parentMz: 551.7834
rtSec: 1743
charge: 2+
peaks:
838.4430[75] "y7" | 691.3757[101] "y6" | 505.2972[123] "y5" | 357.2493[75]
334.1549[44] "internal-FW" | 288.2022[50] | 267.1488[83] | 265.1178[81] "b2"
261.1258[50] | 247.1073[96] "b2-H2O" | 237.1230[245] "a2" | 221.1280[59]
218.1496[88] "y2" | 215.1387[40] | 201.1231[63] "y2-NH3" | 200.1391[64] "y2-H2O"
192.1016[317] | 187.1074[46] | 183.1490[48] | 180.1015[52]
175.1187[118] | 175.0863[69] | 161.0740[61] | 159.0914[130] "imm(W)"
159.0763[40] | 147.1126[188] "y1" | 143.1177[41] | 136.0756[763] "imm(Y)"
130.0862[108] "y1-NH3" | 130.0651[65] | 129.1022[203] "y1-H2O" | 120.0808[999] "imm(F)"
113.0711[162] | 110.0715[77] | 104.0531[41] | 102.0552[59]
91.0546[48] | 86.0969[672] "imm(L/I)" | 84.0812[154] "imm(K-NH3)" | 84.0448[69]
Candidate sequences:
  YTFWSSIAK 99%
Monoisotopic mass: 1101.5495 Da | Matched intensity: 72% | Backbone bonds with an ion: 5 of 8 | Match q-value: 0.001 | Order not shown by the fragments: Y1-T2, S5-I7

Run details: Enzyme: trypsin. These are HCD spectra acquired on Q Exactive.